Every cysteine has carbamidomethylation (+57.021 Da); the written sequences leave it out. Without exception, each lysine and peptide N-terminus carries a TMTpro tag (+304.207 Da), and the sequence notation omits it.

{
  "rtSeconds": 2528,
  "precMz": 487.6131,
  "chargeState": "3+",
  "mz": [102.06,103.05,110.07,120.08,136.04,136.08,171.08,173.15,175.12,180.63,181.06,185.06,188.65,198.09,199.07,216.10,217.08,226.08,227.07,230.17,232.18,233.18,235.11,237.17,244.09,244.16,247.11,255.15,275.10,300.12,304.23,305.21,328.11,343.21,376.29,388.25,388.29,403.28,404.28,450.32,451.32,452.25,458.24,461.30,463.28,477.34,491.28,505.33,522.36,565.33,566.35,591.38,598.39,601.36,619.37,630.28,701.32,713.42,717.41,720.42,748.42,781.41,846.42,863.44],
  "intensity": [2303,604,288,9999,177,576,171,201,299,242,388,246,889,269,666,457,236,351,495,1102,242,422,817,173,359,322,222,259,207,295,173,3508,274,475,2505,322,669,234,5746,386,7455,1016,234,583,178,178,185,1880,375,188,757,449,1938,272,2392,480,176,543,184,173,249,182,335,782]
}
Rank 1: VTNEDFK
Estimated confidence: 0.99
Modified residues: only the fixed ones; Precursor error: +0.5 ppm; Matched intensity: 72%; Backbone bonds with an ion: 6 of 6; Source protein: 26S proteasome regulatory subunit 4 (PSMC1, P62191); Position in protein: 414-420; Species: Homo sapiens; Observed mass: 1459.817 Da; Order not fixed by the main ion series: none
Peak assignments:
m/z 102.06: imm. E
m/z 120.08: imm. F
m/z 198.09: int. TN-H2O
m/z 216.10: int. TN
m/z 226.08: int. NE-H2O
m/z 244.09: int. NE
m/z 305.21: whole tag
m/z 376.29: a1
m/z 404.28: b1
m/z 451.32: y1
m/z 477.34: a2
m/z 505.33: b2
m/z 591.38: a3
m/z 598.39: y2
m/z 601.36: b3-H2O
m/z 619.37: b3
m/z 713.42: y3
m/z 720.42: a4
m/z 748.42: b4
m/z 846.42: b5-NH3
m/z 863.44: b5

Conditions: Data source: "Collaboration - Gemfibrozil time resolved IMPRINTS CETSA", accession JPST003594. This sample is of Homo sapiens origin. Sample conditions: strain: PC3; fraction: 8. Proteolytic enzyme: trypsin. Instrument: Q Exactive; fragmentation: HCD.